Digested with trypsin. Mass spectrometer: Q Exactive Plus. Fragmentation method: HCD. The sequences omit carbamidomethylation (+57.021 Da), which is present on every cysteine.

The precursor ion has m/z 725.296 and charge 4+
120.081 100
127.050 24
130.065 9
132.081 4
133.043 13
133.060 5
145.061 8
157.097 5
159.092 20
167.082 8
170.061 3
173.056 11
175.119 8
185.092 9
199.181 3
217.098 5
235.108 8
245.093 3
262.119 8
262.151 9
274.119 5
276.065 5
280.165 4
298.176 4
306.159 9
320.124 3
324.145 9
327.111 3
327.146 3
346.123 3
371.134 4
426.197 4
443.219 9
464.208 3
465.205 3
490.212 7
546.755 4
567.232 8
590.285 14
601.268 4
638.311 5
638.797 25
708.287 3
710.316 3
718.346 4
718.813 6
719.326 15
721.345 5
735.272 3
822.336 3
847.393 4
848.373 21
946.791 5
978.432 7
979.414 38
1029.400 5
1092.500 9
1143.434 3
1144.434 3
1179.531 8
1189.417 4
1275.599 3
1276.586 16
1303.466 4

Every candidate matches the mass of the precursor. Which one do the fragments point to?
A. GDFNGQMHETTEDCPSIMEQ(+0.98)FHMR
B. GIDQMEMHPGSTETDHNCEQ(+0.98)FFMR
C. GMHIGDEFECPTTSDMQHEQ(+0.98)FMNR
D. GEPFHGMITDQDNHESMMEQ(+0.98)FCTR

Choose A, GDFNGQMHETTEDCPSIMEQ(+0.98)FHMR. Matched b and y fragment ions: 19 for A, 2 for B, 2 for C and 2 for D.

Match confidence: very likely
Peak identities:
Imm-F 120.081
y7+ 979.414
y10++ 638.797
y6+ 848.373
y10+ 1276.586
y5+ 719.326
y4+ 590.285
Imm-C(cam) 133.043
b2+ 173.056
y8+ 1092.500
PS internal 185.092
y3+ 443.219
y2+ 306.159
PS-H2O internal 167.082
y9+ 1179.531
y1+ 175.119
FN internal 262.119
a2+ 145.061
y7++ 490.212
y11++ 718.813
PS-CO internal 157.097
DC internal 276.065
y10+++ 426.197
PSI-H2O internal 280.165
PSI internal 298.176
y8++ 546.755
y20+++ 822.336
b3+ 320.124
TED internal 346.123
y7+++ 327.146